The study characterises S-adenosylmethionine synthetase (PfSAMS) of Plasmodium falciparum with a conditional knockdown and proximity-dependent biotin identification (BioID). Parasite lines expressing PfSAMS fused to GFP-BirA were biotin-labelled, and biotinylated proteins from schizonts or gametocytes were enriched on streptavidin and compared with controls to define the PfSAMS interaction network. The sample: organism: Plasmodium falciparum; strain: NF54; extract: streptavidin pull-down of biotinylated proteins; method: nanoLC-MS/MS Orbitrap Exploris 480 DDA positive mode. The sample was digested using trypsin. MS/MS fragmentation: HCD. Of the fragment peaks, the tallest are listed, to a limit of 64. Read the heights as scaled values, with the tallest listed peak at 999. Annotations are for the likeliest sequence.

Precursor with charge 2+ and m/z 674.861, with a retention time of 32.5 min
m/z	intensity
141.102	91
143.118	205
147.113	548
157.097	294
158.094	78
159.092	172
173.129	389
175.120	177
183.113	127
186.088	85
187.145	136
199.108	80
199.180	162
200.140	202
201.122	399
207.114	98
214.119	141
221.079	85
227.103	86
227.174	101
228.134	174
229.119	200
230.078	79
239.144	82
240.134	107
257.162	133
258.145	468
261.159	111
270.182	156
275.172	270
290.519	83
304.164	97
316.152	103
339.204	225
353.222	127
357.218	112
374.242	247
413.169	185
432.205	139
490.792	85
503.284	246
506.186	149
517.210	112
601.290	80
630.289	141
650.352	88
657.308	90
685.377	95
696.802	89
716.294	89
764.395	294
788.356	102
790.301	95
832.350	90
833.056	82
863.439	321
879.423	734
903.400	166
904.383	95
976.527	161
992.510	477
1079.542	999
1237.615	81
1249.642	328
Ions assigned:
y1 +K: 147.113
y2 +Q: 275.172
y3 +V: 374.242
y4 +E: 503.284
y5 +F: 650.352
y6 +N: 764.395
y7 +D: 879.423
y8 +L: 992.510
y9 +S: 1079.542
y11 +GL: 1249.642
b2 +VG: 157.097
b3 +L: 270.182
b4 +S: 357.218
y2-H2O: 257.162
y2-NH3: 258.145
b4-H2O: 339.204
internal-LS-CO: 173.129
internal-LS-H2O: 183.113
internal-VQ-CO: 200.140
internal-LS: 201.122
internal-VQ: 228.134
internal-LD: 229.119
internal-DN: 230.078
internal-SLD: 316.152
internal-DNFE: 506.186
Ranking: {"VGLSLDNFEVQK": 0.99}
Modifications: none | Theoretical neutral mass: 1347.7034 Da | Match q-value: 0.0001